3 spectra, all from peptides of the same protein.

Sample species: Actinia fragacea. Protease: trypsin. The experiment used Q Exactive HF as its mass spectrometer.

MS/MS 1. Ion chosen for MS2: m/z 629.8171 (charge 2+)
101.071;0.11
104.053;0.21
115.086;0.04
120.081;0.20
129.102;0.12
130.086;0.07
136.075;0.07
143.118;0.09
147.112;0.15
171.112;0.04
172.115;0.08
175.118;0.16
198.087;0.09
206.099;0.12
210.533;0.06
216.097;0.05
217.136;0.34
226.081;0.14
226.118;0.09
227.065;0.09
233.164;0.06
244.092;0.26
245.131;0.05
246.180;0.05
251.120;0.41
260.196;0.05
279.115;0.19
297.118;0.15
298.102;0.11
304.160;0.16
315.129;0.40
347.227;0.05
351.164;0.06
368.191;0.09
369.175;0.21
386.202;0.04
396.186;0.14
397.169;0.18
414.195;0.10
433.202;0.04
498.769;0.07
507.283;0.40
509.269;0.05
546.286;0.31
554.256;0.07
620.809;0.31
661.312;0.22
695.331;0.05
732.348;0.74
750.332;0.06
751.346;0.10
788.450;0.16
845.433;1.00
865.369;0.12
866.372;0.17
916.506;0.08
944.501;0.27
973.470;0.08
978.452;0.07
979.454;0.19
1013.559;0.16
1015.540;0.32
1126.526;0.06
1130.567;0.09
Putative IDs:
- QDAVIADLEER (99%)
Fragment ions: 845.433 [y7], 732.348 [y6], 315.129 [b3], 1015.540 [y9], 546.286 [y4], 620.809 [precursor-H2O 2+], 944.501 [y8], 244.092 [b2], 661.312 [y5], 397.169 [b4-NH3], 304.160 [y2], 175.118 [y1], 297.118 [b3-H2O], 396.186 [b4-H2O], 226.081 [b2-H2O], 101.071 [a1], 298.102 [b3-NH3], 414.195 [b4], 1130.567 [y10], 227.065 [b2-NH3], 143.118 [internal AV-CO], 216.097 [a2], 695.331 [b7-H2O], 509.269 [b5-H2O], 171.112 [internal AV], 433.202 [y3], 386.202 [a4]

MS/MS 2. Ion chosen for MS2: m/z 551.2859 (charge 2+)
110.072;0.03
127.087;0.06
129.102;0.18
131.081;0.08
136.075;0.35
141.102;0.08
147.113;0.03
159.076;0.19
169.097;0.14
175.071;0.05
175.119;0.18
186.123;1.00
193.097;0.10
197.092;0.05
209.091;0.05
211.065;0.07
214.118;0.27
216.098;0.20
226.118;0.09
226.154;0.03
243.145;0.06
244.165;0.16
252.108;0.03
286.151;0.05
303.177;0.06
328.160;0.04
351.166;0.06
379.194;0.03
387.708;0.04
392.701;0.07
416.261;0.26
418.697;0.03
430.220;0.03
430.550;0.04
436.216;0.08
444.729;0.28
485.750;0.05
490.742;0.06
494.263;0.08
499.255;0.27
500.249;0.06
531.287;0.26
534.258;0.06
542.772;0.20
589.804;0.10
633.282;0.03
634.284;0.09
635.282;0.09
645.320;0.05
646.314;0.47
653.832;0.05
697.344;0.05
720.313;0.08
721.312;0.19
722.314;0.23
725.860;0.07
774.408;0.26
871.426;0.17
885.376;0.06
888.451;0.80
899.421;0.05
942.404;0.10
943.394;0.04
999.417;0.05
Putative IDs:
- NVNKDDIQR (99%)
Fragment ions: 186.123 [a2], 888.451 [y7], 646.314 [y5], 444.729 [y7 2+], 214.118 [b2], 416.261 [y3], 531.287 [y4], 774.408 [y6], 542.772 [precursor-NH3 2+], 175.119 [y1], 871.426 [y7-NH3], 436.216 [y7-NH3 2+], 494.263 [y8 2+], 243.145 [internal NK], 303.177 [y2], 485.750 [y8-NH3 2+], 197.092 [b2-NH3], 387.708 [y6 2+], 328.160 [b3], 379.194 [y6-NH3 2+]

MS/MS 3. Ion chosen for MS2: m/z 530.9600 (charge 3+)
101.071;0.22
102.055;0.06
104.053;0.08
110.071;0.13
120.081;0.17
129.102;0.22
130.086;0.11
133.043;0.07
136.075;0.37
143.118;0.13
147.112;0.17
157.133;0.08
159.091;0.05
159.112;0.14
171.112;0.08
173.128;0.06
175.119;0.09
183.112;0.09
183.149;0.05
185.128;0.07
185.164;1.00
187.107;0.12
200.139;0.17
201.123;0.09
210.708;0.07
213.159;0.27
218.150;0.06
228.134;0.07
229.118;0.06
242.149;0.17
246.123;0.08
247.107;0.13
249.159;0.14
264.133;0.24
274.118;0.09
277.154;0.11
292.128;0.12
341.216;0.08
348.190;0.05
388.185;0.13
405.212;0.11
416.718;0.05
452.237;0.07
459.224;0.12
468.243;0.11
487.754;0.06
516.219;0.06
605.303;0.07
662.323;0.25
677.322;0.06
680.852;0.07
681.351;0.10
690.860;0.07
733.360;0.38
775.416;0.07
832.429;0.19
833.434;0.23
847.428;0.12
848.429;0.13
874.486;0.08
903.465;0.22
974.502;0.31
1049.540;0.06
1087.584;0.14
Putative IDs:
- VIQYLAAVAGHSYAK (99%)
Fragment ions: 185.164 [a2], 733.360 [y7], 136.075 [imm. Y], 974.502 [y10], 213.159 [b2], 662.323 [y6], 264.133 [internal QY-CO], 101.071 [imm. Q], 129.102 [y1-H2O], 903.465 [y9], 832.429 [y8], 200.139 [y2-H2O], 147.112 [y1], 242.149 [internal IQ], 249.159 [internal YL-CO], 1087.584 [y11], 143.118 [internal AV-CO], 110.071 [imm. H], 292.128 [internal QY], 405.212 [internal IQY], 130.086 [y1-NH3], 277.154 [internal YL], 468.243 [y4], 681.351 [y13-H2O 2+ isotope], 201.123 [y2-NH3], 341.216 [b3], 171.112 [internal AV], 157.133 [internal LA-CO], 680.852 [y13-H2O 2+], 185.128 [internal LA], 605.303 [y5], 228.134 [internal VAG], 452.237 [y9 2+], 487.754 [y10 2+], 218.150 [y2], 348.190 [internal YLA], 416.718 [y8 2+]

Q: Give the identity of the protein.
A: Myosin-10-like (LOC116307794, A0A6P8J216, Actinia tenebrosa).